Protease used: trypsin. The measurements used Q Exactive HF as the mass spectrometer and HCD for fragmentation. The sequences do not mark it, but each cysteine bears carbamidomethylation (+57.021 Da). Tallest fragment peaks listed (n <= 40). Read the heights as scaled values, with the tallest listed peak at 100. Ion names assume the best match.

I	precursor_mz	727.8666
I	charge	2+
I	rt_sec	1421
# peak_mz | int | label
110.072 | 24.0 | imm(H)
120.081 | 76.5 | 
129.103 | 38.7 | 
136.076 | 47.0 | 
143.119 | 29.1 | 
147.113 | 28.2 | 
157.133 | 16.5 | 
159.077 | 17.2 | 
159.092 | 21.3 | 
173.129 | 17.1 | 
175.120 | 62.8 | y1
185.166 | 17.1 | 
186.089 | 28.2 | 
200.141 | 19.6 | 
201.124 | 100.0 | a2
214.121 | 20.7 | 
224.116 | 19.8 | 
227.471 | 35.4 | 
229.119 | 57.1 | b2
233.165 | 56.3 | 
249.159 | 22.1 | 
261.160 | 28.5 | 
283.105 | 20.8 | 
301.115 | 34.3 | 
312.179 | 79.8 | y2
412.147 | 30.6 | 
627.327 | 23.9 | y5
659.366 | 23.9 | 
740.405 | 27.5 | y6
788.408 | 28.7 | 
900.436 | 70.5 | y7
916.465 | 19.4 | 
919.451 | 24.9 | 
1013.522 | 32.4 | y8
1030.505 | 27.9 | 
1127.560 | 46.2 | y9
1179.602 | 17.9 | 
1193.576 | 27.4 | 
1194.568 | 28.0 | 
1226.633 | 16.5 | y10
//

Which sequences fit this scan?
DIVNLCLSLDHR
Confidence: highly likely, 90%

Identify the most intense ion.
The signal at m/z 201.124 is annotated a2: the first 2 residues (DI), charge 1+, minus CO.

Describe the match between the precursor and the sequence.
m/z (calc) = 727.8747; error = -11.1 ppm.